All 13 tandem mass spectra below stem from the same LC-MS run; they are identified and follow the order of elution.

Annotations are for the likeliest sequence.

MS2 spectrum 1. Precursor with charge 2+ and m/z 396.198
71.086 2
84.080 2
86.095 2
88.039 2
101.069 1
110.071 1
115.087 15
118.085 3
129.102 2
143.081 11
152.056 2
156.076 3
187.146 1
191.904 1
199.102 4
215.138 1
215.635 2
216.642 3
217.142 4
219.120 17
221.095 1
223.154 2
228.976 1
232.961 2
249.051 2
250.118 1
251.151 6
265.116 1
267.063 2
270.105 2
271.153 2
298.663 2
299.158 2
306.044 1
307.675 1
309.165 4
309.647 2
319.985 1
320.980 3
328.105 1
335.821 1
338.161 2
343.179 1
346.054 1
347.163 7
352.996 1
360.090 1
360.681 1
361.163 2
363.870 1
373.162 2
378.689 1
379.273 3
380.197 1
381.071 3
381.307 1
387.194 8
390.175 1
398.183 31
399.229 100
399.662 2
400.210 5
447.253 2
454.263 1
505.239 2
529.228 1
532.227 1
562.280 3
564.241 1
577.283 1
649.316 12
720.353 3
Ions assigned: 447.253 y5, 562.280 y6 +D, 649.316 y7 +S, 720.353 y8 +A, 360.681 y8 2+, 143.081 b2 +AA, 129.102 y1-H2O, 115.087 a2, 387.194 precursor-H2O 2+, 84.080 imm K-NH3, 88.039 imm D
Likeliest peptide: AASDAASAK, probability 0.98
Calculated monoisotopic mass: 790.3821 Da

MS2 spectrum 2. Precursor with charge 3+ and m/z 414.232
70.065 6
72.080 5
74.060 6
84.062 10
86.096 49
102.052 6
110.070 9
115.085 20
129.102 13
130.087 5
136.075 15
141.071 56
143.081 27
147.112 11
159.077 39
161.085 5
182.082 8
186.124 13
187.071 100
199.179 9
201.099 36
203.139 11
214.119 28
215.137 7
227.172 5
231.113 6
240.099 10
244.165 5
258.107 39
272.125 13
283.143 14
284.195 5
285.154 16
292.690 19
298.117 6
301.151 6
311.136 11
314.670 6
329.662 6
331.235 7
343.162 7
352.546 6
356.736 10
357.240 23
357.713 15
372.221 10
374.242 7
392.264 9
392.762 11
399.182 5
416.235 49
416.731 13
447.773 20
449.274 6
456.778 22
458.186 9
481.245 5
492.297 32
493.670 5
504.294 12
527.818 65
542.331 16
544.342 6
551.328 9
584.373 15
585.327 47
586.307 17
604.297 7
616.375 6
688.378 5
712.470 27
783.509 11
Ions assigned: 147.112 y1 +K, 74.060 y1 2+, 712.470 y6, 356.736 y6 2+, 783.509 y7 +A, 392.264 y7 2+, 456.778 y8 2+ +E, 492.297 y9 2+ +A, 527.818 y10 2+ +A, 585.327 y11 2+ +D, 187.071 b2 +AD, 258.107 b3 +A, 458.186 b5 +AE, 129.102 y1-H2O, 130.087 y1-NH3, 372.221 y3-NH3, 447.773 y8-H2O 2+, 240.099 b3-H2O, 311.136 b4-H2O, 159.077 a2, 115.085 internal AA-CO, 143.081 internal AA, 272.125 internal AAE, 343.162 internal AAEA, 70.065 imm P, 86.096 imm L/I
Likeliest peptide: ADAAEAPLLNKK, probability 0.99
Calculated monoisotopic mass: 1239.6823 Da

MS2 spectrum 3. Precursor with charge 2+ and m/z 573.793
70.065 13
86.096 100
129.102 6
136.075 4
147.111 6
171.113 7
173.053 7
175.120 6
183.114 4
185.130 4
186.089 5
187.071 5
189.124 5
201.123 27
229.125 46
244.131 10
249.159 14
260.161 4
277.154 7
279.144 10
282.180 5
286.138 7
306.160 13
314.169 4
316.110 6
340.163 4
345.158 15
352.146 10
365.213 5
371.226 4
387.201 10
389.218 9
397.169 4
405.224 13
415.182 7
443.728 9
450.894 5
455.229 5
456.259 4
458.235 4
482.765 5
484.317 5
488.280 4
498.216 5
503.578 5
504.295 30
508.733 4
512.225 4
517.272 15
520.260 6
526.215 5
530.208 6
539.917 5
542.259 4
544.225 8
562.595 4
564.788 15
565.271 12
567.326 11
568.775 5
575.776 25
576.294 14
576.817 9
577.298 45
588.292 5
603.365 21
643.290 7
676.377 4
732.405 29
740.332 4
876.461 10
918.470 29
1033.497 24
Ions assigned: 175.120 y1 +R, 306.160 y2 +M, 405.224 y3 +V, 504.295 y4 +V, 603.365 y5 +V, 732.405 y6 +E, 918.470 y8 +GE, 1033.497 y9 +D, 286.138 b3 +IDG, 415.182 b4 +E, 544.225 b5 +E, 643.290 b6 +V, 508.733 y9-NH3 2+, 397.169 b4-H2O, 526.215 b5-H2O, 201.123 a2, 564.788 precursor-H2O 2+, 187.071 internal GE, 86.096 imm L/I
Likeliest peptide: IDGEEVVVMR, probability 0.99
Calculated monoisotopic mass: 1145.5751 Da

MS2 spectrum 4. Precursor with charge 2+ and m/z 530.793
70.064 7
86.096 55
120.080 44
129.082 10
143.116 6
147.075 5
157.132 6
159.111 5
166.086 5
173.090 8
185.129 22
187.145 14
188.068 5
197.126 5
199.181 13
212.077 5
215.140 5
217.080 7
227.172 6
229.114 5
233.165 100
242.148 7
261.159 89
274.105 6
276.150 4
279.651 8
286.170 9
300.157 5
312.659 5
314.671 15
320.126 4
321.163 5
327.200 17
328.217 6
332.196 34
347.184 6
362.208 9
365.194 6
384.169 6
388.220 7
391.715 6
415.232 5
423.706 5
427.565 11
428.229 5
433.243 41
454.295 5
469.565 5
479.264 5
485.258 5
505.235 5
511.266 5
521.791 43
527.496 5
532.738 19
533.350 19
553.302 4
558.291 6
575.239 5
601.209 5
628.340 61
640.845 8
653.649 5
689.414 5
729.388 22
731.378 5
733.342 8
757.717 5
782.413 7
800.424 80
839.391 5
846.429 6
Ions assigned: 628.340 y6, 314.671 y6 2+, 729.388 y7 +T, 365.194 y7 2+, 800.424 y8 +A, 261.159 b2 +FL, 332.196 b3 +A, 433.243 b4 +T, 782.413 y8-H2O, 391.715 y8-H2O 2+, 415.232 b4-H2O, 233.165 a2, 521.791 precursor-H2O 2+, 157.132 internal LA-CO, 173.090 internal AT, 185.129 internal LA, 70.064 imm P, 86.096 imm L/I, 120.080 imm F
Likeliest peptide: FLATPADGIR, probability 0.90
Calculated monoisotopic mass: 1059.5713 Da

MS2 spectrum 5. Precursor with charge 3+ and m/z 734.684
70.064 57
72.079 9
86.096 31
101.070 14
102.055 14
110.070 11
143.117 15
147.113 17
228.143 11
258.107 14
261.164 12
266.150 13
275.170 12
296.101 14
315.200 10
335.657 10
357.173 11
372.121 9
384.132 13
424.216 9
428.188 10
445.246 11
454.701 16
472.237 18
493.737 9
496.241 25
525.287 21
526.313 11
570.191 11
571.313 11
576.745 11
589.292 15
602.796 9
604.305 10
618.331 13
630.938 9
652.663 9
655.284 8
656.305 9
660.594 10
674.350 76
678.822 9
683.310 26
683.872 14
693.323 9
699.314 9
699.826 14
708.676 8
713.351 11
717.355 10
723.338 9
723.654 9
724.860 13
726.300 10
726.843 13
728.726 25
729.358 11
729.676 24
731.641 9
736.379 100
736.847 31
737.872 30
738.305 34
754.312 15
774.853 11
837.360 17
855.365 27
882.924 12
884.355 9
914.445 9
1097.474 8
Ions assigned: 147.113 y1 +K, 275.170 y2 +Q, 674.350 y12 2+, 724.860 y13 2+ +T, 652.663 y18 3+, 384.132 b3 +MDH, 570.191 b5 +AD, 754.312 b7 +IA, 855.365 b8 +T, 428.188 b8 2+, 774.853 b15 2+, 837.360 b8-H2O, 266.150 internal PPA, 70.064 imm P, 72.079 imm V, 86.096 imm L/I, 101.070 imm Q, 102.055 imm E, 110.070 imm H
Likeliest peptide: MDHADIATPPAEEAVEHIQK, probability 0.90
Calculated monoisotopic mass: 2201.0423 Da

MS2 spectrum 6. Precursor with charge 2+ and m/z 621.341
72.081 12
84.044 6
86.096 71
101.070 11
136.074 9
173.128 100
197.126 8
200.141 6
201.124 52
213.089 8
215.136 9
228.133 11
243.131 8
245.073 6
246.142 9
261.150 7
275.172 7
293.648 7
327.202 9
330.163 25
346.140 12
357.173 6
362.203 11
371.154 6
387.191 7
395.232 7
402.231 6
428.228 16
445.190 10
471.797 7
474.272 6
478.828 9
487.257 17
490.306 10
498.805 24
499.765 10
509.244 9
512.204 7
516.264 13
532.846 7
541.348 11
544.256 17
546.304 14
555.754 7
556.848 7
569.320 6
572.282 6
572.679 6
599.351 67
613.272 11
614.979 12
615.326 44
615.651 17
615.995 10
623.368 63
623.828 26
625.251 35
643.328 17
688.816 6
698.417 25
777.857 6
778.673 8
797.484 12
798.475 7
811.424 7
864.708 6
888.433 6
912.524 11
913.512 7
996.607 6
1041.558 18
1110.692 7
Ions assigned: 275.172 y2 +QK, 599.351 y5 +PNI, 698.417 y6 +V, 797.484 y7 +V, 912.524 y8 +D, 1041.558 y9 +E, 201.124 b2 +SL, 330.163 b3 +E, 445.190 b4 +D, 544.256 b5 +V, 643.328 b6 +V, 569.320 y10-NH3 2+, 173.128 a2, 516.264 a5, 197.126 internal VP, 200.141 internal NI-CO, 228.133 internal NI, 243.131 internal LE, 72.081 imm V, 84.044 imm E-H2O, 86.096 imm L/I, 101.070 imm Q
Likeliest peptide: SLEDVVPNIQK, probability 0.99
Calculated monoisotopic mass: 1240.6663 Da

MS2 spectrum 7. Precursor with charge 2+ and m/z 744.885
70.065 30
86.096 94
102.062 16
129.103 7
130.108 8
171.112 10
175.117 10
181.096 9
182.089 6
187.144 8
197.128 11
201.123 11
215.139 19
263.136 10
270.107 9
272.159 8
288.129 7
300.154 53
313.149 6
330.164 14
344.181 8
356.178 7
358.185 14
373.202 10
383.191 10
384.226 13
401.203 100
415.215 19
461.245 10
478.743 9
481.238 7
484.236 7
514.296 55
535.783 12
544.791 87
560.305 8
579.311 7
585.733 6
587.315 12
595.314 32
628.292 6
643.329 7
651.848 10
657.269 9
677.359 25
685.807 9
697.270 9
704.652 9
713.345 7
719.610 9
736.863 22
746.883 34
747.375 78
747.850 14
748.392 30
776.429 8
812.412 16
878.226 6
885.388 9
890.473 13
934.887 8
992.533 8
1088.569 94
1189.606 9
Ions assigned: 175.117 y1 +R, 514.296 y4 +PEL, 677.359 y5 +Y, 776.429 y6 +V, 890.473 y7 +N, 1088.569 y9 +PT, 544.791 y9 2+, 1189.606 y10 +T, 595.314 y10 2+, 651.848 y11 2+ +I, 300.154 b3 +ADI, 401.203 b4 +T, 713.345 b7 +PTN, 812.412 b8 +V, 535.783 y9-H2O 2+, 383.191 b4-H2O, 272.159 a3, 187.144 internal IT-CO, 197.128 internal IT-H2O, 215.139 internal IT, 263.136 internal VY, 313.149 internal PTN, 330.164 internal DIT, 70.065 imm P, 86.096 imm L/I
Likeliest peptide: ADITPTNVYPELR, probability 0.99
Calculated monoisotopic mass: 1487.7620 Da

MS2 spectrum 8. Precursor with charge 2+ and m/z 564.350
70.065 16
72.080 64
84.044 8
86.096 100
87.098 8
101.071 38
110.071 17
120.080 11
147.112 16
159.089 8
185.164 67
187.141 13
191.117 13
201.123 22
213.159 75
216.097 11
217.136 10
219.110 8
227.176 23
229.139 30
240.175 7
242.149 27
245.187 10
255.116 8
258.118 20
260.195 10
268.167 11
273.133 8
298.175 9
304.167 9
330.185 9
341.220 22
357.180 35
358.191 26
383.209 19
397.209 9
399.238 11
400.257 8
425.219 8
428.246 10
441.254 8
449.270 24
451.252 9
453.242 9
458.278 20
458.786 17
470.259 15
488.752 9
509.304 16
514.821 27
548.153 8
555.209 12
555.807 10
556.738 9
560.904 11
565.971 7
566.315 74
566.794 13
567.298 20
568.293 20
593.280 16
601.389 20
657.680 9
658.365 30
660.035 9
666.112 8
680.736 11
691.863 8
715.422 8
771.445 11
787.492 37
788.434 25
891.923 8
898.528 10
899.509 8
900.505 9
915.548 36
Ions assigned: 147.112 y1 +K, 260.195 y2 +L, 601.389 y5 +VIE, 787.492 y7 +SV, 915.548 y8 +Q, 458.278 y8 2+, 514.821 y9 2+ +L, 213.159 b2 +VL, 341.220 b3 +Q, 428.246 b4 +S, 898.528 y8-NH3, 449.270 y8-H2O 2+, 509.304 b5-H2O, 185.164 a2, 72.080 imm V, 84.044 imm E-H2O, 86.096 imm L/I, 101.071 imm Q, 87.098 imm L/I iso1
Likeliest peptide: VLQSVVIELK, probability 0.99
Calculated monoisotopic mass: 1126.6962 Da
Probable second peptide in the scan: VEQLPSIWR [z=2] - 470.259 b4, 658.365 y5, 771.445 y6, 899.509 y7

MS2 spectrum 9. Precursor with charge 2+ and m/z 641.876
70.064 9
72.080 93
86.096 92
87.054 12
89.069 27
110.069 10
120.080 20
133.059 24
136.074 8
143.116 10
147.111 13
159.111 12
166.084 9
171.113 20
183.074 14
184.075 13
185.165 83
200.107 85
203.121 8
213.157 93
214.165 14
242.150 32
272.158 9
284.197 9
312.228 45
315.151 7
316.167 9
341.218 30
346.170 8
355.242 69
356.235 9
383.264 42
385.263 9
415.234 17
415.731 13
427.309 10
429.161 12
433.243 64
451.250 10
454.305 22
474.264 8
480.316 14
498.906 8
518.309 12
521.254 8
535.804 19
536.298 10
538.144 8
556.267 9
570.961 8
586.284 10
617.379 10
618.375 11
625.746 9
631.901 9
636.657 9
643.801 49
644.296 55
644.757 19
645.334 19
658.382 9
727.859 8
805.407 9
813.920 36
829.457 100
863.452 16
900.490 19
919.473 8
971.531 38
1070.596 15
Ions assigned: 518.309 y4, 617.379 y5 +V, 829.457 y7 +PD, 415.234 y7 2+, 900.490 y8 +A, 971.531 y9 +A, 1070.596 y10 +V, 535.804 y10 2+, 213.157 b2 +VI, 312.228 b3 +V, 383.264 b4 +A, 454.305 b5 +A, 185.165 a2, 171.113 internal VA, 242.150 internal VAA, 284.197 internal IVA, 70.064 imm P, 72.080 imm V, 86.096 imm L/I, 120.080 imm F
Likeliest peptide: VIVAAPDVPVFR, probability 0.99
Calculated monoisotopic mass: 1281.7445 Da

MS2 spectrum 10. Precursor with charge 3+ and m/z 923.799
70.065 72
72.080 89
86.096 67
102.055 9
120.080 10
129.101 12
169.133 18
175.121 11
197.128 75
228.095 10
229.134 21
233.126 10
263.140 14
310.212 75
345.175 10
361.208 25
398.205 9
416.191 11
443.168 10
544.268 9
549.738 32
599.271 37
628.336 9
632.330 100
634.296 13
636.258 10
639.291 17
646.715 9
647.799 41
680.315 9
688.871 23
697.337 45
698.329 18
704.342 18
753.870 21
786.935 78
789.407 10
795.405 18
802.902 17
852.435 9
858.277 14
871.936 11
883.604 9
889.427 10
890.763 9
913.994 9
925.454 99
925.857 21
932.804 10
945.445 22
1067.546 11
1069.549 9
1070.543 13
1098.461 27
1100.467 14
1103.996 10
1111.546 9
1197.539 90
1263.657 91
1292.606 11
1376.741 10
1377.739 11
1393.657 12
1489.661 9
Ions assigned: 361.208 y3 +DVK, 1067.546 y10, 1263.657 y12 +PV, 632.330 y12 2+, 1376.741 y13 +L, 688.871 y13 2+, 786.935 y15 2+ +PV, 1098.461 b10, 549.738 b10 2+, 1197.539 b11 +V, 599.271 b11 2+, 647.799 b12 2+ +P, 1393.657 b13 +V, 697.337 b13 2+, 753.870 b14 2+ +L, 129.101 y1-H2O, 229.134 y4-NH3 2+, 197.128 b2-H2O, 639.291 b12-NH3 2+, 310.212 internal PVL, 398.205 internal PVSN, 70.065 imm P, 72.080 imm V, 86.096 imm L/I, 102.055 imm E, 1377.739 y13 iso1
Likeliest peptide: TITHSGQDEEVPVLPVSNYAASIDVK, probability 0.90
Calculated monoisotopic mass: 2768.3869 Da

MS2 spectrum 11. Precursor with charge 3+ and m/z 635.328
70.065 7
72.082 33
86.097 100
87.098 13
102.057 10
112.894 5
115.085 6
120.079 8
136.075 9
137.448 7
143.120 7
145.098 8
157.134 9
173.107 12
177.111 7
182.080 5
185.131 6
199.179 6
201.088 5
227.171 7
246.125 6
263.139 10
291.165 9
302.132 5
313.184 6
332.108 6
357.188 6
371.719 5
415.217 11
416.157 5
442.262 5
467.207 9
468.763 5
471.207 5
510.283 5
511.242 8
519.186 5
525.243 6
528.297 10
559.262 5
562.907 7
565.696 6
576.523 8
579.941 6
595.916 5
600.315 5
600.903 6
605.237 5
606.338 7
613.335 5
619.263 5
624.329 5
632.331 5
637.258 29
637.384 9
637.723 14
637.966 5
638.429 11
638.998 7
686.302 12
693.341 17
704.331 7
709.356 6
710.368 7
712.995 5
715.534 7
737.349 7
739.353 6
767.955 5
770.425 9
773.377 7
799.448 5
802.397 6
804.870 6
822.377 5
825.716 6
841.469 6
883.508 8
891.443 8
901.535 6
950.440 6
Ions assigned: 291.165 y3 +GSK, 693.341 y7, 822.377 y8 +E, 950.440 y9 +Q, 511.242 y10 2+ +A, 624.329 y12 2+ +LI, 302.132 b3 +ATE, 415.217 b4 +L, 528.297 b5 +L, 770.425 b7 +EL, 883.508 b8 +I, 467.207 y9-NH3 2+, 559.262 y11-NH3 2+, 510.283 b5-H2O, 145.098 a2, 313.184 internal IAQ, 72.082 imm V, 86.097 imm L/I
Likeliest peptide: ATELLELIAQESSEVGSK, probability 0.99
Calculated monoisotopic mass: 1902.9786 Da

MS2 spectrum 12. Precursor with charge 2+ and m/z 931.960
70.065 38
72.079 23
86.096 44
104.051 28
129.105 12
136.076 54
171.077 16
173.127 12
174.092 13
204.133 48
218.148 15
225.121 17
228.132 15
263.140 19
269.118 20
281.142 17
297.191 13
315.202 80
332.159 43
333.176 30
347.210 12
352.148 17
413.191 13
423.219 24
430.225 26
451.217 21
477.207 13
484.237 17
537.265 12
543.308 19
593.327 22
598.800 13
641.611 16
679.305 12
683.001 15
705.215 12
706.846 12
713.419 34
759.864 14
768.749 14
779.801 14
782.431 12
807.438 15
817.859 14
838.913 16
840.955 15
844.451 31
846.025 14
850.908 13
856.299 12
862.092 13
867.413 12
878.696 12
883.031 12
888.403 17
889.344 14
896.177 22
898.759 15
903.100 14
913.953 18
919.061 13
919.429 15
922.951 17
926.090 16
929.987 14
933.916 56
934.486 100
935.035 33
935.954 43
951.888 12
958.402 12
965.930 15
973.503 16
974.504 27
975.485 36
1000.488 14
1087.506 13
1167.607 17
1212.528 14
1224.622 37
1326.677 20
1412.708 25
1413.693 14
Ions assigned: 204.133 y2 +GK, 333.176 y3 +E, 593.327 y5 +FL, 1167.607 y11, 1224.622 y12 +G, 1412.708 y14 +ST, 706.846 y14 2+, 838.913 y16 2+ +YT, 451.217 b4, 332.159 b3-H2O, 423.219 a4, 922.951 precursor-H2O 2+, 352.148 internal SYT, 537.265 internal FLEF, 72.079 imm V, 86.096 imm L/I, 136.076 imm Y
Likeliest peptide: VSYTSTGGGAFLEFLEGK, probability 0.90
Calculated monoisotopic mass: 1861.9098 Da
Probable second peptide in the scan: GTGNFGYNAATGEYGDMIEMGILDPAK [z=3] - 218.148 y2, 315.202 y3, 430.225 y4, 477.207 b5, 543.308 y5, 713.419 y7, 973.503 y9

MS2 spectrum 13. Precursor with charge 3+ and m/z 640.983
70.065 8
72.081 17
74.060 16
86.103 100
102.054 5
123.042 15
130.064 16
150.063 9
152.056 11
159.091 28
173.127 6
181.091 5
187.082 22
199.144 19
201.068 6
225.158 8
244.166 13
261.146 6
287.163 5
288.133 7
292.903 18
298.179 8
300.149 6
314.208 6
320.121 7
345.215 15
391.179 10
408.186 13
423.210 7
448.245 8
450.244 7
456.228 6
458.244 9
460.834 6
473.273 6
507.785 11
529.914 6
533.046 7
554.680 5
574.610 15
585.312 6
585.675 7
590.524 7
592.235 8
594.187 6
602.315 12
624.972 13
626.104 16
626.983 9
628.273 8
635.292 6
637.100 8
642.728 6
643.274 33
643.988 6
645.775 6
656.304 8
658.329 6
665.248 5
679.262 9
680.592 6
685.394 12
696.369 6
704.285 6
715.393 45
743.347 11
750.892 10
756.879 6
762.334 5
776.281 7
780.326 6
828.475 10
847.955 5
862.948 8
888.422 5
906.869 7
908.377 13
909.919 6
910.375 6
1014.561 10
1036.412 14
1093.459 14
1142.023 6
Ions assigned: 74.060 y1 2+ +K, 244.166 y2 +P, 345.215 y3 +T, 473.273 y4 +Q, 602.315 y5 +E, 715.393 y6 +L, 828.475 y7 +I, 1014.561 y8 +W, 507.785 y8 2+, 1093.459 b9, 70.065 imm P, 72.081 imm V, 102.054 imm E, 159.091 imm W
Likeliest peptide: MGFIDDVEWILEQTPK, probability 0.99
Calculated monoisotopic mass: 1919.9339 Da

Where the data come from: The sample was sourced from Methylotuvimicrobium alcaliphilum 20Z. Digestion enzyme: trypsin. Data were collected on 6550 iFunnel Q-TOF LC/MS.